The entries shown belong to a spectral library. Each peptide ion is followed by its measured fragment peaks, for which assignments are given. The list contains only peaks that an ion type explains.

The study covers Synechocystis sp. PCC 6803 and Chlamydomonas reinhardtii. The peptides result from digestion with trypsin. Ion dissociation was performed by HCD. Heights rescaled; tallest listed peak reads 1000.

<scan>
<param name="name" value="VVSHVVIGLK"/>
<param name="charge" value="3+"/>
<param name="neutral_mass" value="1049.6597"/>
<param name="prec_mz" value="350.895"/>
<MZ>129.102 130.086 147.112 171.149 317.217 324.166 383.252 423.235 426.768 476.302 529.370 628.439</MZ>
<rel_int>575 631 866 547 531 1000 616 331 874 492 623 879</rel_int>
<label>"y1-H2O" "y1-NH3" "y1" "a2" "y3" "int. VSH" "y7++" "b4" "y8++" "y9++" "y5" "y6"</label>
</scan>
Confidence in the match: 0.99

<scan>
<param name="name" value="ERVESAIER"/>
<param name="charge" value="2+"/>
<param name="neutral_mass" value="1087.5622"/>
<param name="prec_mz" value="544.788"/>
<MZ>157.107 158.092 175.119 215.137 229.117 243.134 268.140 269.124 286.150 287.135 304.160 327.662 368.192 385.221 400.216 402.216 417.244 471.753 480.266 486.265 488.283 514.261 535.782 557.303 575.314 583.281 601.291 644.334 654.319 655.305 672.329 686.344 704.355 757.418 767.402 785.412 803.424 886.460 896.442 914.454 942.499</MZ>
<rel_int>16 145 996 15 19 15 29 426 173 172 86 20 45 16 32 21 61 127 1000 23 112 123 879 19 425 26 63 59 30 27 396 94 429 174 53 463 695 238 42 629 52</rel_int>
<label>"y1-H2O" "y1-NH3" "y1" "int. IE-CO" "int. VE" "int. IE" "b2-H2O" "b2-NH3" "b2" "y2-NH3" "y2" "b6-H2O++" "b3-NH3" "b3" "y3-NH3" "y7++" "y3" "y8-NH3++" "y8++" "a4" "y4" "b4" "p-H2O++" "y5-H2O" "y5" "b5-H2O" "b5" "a6" "b6-H2O" "b6-NH3" "b6" "y6-H2O" "y6" "a7" "b7-H2O" "b7" "y7" "a8" "b8-H2O" "b8" "y8-NH3"</label>
</scan>
Confidence in the match: 0.99

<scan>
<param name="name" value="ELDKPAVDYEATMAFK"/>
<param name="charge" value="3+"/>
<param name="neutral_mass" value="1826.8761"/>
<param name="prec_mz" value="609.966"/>
<MZ>120.081 129.102 136.075 147.112 293.113 294.180 365.218 383.190 496.259 597.306 636.335 668.341 797.385 850.428 868.439</MZ>
<rel_int>130 386 1000 151 132 197 145 163 141 243 330 484 222 338 132</rel_int>
<label>"Imm-F" "y1-H2O" "Imm-Y" "y1" "int. YE" "y2" "y3" "int. PAVD" "y4" "y5" "b6-H2O" "y6" "y7" "b8-H2O" "b8"</label>
</scan>
Confidence in the match: 0.99